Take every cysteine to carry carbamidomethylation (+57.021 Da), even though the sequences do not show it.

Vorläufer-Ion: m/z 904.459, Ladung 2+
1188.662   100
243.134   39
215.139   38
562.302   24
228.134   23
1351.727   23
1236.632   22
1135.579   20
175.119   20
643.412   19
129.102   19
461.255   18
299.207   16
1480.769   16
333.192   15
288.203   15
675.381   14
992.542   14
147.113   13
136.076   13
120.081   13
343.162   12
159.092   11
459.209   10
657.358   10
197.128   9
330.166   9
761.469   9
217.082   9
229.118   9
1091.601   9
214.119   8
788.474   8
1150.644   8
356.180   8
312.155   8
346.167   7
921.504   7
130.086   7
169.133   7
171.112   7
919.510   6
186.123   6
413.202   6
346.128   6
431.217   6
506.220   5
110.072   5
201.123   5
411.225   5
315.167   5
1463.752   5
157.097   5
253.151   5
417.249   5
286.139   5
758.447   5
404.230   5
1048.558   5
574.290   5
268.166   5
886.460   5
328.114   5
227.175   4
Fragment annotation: 147.11 -> y1, 333.19 -> y2, 404.23 -> y3, 461.26 -> y4, 562.30 -> y5, 675.38 -> y6, 788.47 -> y7, 919.51 -> y8, 1048.56 -> y9, 1135.58 -> y10, 1236.63 -> y11, 243.13 -> b2, 459.21 -> b4, 129.10 -> y1-18, 130.09 -> y1-17, 215.14 -> a2, 431.22 -> a4, 312.16 -> int. TDL-18, 328.11 -> int. ETD-18, 330.17 -> int. TDL, 346.13 -> int. ETD, 159.09 -> imm. W
Top hit: LETDLTSEMLLTGAWK (confident, 99%)
Modifications: none | Chemical formula: C80H130N18O27S | Intensity explained: 39% | Bond coverage: 13 of 15 | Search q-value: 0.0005 | Neutral mass: 1806.903 Da | Order not shown by the fragments: L1-E2, T3-D4

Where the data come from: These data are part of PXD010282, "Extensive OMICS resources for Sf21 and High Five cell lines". Organisms in this study: Spodoptera frugiperda and Trichoplusia ni. Recorded for this sample: strain: Sf21; material: cells; extract: tryptic peptides, high pH reversed-phase prefractionated; method: MaxQuant Andromeda peak list, HCD FTMS. Digest: trypsin. These are deconvoluted peaks, so an ion of higher charge, the precursor included, can appear at its 1+ m/z.